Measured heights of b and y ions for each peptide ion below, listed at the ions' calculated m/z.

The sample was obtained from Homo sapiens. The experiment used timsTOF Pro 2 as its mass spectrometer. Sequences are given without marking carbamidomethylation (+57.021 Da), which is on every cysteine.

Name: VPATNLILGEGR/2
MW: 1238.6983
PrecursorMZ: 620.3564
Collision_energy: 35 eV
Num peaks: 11
418.204 56 y4
483.256 40 b5
531.289 88 y5
596.340 39 b6
644.373 100 y6
757.457 60 y7
871.500 40 y8
879.530 7 b9
972.547 76 y9
1043.584 42 y10
1140.637 24 y11

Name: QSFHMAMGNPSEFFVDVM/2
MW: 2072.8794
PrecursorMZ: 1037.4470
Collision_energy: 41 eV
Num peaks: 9
364.154 43 y3
610.291 95 y5
631.266 94 b5
702.303 11 b6
833.343 27 b7
886.401 100 y7
1004.408 100 b9
1184.529 30 y10
1317.535 58 b12

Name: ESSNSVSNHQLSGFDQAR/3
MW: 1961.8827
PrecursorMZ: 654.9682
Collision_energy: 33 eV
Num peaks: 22
374.215 32 y3
447.227 30 y8++
489.242 44 y4
511.257 59 y9++
535.729 49 b10++
579.786 63 y10++
604.257 49 b6
636.310 46 y5
636.808 35 y11++
680.324 35 y12++
693.331 34 y6
729.858 48 y13++
773.374 46 y14++
780.363 100 y7
795.345 28 b15++
805.332 33 b8
830.395 97 y15++
873.911 69 y16++
893.448 50 y8
917.427 53 y17++
1021.506 36 y9
1158.565 29 y10

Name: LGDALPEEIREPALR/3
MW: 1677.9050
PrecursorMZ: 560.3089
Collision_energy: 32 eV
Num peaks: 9
286.140 46 b3
456.293 60 y4
492.285 100 y8++
605.333 63 y10++
661.875 61 y11++
697.394 76 y12++
754.907 67 y13++
783.418 54 y14++
854.521 39 y7

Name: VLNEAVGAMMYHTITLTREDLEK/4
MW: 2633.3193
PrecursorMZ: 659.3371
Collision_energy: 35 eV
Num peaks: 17
327.203 55 b3
456.245 54 b4
527.282 46 b5
633.309 50 y5
728.394 70 y12++
789.410 51 y6
875.446 39 y14++
890.458 44 y7
940.966 44 y15++
976.484 63 y16++
1003.542 39 y8
1004.995 100 y17++
1054.529 82 y18++
1104.589 53 y9
1217.674 21 y10
1318.721 17 y11
1455.780 11 y12

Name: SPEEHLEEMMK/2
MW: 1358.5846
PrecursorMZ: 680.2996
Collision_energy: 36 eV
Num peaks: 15
278.153 93 y2
314.135 87 b3
409.194 100 y3
443.177 43 b4
538.236 49 y4
580.236 60 b5
667.279 46 y5
693.320 28 b6
780.363 72 y6
822.363 83 b7
917.422 8 y7
951.405 52 b8
1046.464 53 y8
1082.446 84 b9
1175.507 56 y9

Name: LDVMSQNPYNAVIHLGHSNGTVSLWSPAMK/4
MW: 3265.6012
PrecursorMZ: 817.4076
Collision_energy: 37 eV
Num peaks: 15
229.118 67 b2
328.187 78 b3
446.243 66 y4
533.275 40 y5
674.318 69 b6
719.354 77 y6
788.361 77 b7
832.439 56 y7
919.471 51 y8
967.999 96 y18++
1017.533 77 y19++
1018.539 100 y9
1053.052 73 y20++
1240.131 93 y23++
1297.153 79 y24++